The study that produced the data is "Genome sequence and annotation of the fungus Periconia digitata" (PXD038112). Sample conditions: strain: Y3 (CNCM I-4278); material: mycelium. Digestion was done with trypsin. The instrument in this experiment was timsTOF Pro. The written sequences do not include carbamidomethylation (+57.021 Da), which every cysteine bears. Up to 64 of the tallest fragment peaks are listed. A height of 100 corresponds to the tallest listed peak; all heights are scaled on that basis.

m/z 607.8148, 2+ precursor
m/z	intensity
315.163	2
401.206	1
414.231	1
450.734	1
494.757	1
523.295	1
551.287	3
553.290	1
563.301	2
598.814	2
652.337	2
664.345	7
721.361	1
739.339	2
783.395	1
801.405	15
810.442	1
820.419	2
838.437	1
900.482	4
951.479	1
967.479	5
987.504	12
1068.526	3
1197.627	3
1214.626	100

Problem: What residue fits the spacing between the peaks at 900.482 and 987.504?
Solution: The interval measures 87.022 and matches serine (S), residue mass 87.032.

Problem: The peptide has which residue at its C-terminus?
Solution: Lysine (K).

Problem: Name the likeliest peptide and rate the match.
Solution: GGISVHTSVETK
Estimated probability: 99%

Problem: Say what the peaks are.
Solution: 315.16: b4, 401.21: y7 2+, 414.23: b5, 450.73: y8 2+, 523.30: a6, 551.29: b6, 563.30: y5, 598.81: prec-H2O 2+, 652.34: b7, 664.35: y6, 721.36: b8-H2O, 783.40: y7-H2O, 801.41: y7, 810.44: a9, 820.42: b9-H2O, 838.44: b9, 900.48: y8, 967.48: b10, 987.50: y9, 1068.53: b11, 1214.63: prec

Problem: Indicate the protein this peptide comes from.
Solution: Rhodopsin domain-containing protein (PDIGIT_LOCUS3271, A0A9W4U5I7), residues 353 to 364.

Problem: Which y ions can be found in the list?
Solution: y5, y6, y7, y8 and y9.